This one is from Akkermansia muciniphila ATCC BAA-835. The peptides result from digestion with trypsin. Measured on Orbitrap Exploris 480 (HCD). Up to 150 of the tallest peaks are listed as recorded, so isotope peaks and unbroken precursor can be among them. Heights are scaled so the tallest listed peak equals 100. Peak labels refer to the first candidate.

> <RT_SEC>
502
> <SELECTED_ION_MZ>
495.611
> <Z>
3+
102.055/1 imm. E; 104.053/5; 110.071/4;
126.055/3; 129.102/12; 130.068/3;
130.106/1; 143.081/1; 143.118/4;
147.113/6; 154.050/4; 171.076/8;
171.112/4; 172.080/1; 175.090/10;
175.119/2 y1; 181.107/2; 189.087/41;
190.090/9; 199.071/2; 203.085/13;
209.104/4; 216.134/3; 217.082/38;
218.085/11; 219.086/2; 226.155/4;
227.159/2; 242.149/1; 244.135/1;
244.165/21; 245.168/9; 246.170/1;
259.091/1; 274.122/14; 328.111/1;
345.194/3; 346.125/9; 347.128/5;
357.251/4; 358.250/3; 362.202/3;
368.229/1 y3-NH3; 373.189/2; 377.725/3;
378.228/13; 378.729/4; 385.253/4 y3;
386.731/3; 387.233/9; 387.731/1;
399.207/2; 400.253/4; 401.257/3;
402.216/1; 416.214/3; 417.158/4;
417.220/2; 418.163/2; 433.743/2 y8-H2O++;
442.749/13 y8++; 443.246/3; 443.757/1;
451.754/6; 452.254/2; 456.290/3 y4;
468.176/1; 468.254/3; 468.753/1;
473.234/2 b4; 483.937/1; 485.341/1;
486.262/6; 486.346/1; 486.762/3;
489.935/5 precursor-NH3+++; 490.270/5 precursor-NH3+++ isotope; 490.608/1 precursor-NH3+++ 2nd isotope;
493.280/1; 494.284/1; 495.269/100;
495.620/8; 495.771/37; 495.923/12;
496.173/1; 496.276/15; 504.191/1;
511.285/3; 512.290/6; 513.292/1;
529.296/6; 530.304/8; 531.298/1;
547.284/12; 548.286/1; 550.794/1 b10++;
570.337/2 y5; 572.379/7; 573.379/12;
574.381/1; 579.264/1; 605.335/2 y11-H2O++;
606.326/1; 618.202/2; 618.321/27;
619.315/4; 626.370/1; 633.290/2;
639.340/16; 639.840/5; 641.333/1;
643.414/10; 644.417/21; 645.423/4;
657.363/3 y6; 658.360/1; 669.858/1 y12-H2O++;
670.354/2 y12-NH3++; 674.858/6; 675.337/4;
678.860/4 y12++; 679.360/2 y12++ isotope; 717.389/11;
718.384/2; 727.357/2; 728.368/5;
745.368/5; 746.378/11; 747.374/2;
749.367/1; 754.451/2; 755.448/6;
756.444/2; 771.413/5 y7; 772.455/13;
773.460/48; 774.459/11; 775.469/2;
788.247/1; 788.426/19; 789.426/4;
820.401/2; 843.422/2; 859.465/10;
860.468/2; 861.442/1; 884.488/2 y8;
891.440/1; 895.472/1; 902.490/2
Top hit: KEQSKLNSNAPIR, 90%
Modifications: none | Theoretical neutral mass: 1483.8107 Da | Explained intensity: 7% | Cleavages seen: 9 of 12 | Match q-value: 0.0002 | Protein: Uncharacterized protein (Amuc_0222, B2UMB6) | Location: 22-34 | Species: Akkermansia muciniphila | Observed mass: 1483.811 Da
Probably mixed in: SEEASKLPK (2+, m/z 494.77): y1 147.113, b2 217.082, y2 244.165, b3 346.125, b4 417.158, y4 485.341, b5 504.191, y6 643.414, b7 745.368, y7 772.455